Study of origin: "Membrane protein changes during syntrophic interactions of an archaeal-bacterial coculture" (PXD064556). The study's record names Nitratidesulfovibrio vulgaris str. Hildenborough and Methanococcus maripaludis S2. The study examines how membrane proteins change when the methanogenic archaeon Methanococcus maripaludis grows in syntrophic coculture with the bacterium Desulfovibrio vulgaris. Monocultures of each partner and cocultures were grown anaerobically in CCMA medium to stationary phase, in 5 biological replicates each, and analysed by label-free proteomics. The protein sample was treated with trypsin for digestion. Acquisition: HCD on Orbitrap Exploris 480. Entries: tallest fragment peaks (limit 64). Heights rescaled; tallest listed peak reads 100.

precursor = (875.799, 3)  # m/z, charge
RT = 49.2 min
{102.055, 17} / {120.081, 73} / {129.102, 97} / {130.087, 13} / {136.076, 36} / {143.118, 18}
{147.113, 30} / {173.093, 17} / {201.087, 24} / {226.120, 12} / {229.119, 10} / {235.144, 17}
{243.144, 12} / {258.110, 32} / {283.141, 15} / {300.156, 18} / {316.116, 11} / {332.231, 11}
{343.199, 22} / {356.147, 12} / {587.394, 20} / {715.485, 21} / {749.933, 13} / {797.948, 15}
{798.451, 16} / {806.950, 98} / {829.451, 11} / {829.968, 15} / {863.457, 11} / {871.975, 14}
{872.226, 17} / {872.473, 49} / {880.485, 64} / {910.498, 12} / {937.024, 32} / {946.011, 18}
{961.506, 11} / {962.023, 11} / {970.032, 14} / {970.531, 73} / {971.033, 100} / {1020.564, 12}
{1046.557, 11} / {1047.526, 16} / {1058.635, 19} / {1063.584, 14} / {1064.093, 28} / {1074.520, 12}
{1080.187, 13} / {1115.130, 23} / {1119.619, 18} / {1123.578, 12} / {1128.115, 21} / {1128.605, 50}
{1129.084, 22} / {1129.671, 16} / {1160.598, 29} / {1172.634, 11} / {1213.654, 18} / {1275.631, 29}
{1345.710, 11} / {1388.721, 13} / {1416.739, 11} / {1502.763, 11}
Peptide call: AEGIESVPANLKAALDELEN(deam)NSVLK
Confidence: speculative
Other possibilities: AEGIESVPANLKAALDELENN(deam)SVLK [speculative]
Fragment ions, assuming the first:
| m/z | ion |
|---|---|
| 102.055 | Imm-E |
| 129.102 | y1-18 |
| 130.087 | y1-17 |
| 147.113 | y1 |
| 173.093 | a2 |
| 201.087 | b2 |
| 258.110 | b3 |
| 829.451 | y15^2 |
| 961.506 | y18-18^2 |
| 962.023 | y18-17^2 |
| 970.531 | y18^2 |
| 971.033 | y18^2 M+1 |
| 1046.557 | y9 |
| 1063.584 | y20^2 |
| 1064.093 | y20^2 M+1 |
| 1128.115 | y21^2 |
| 1345.710 | y12 |
| 1416.739 | y13 |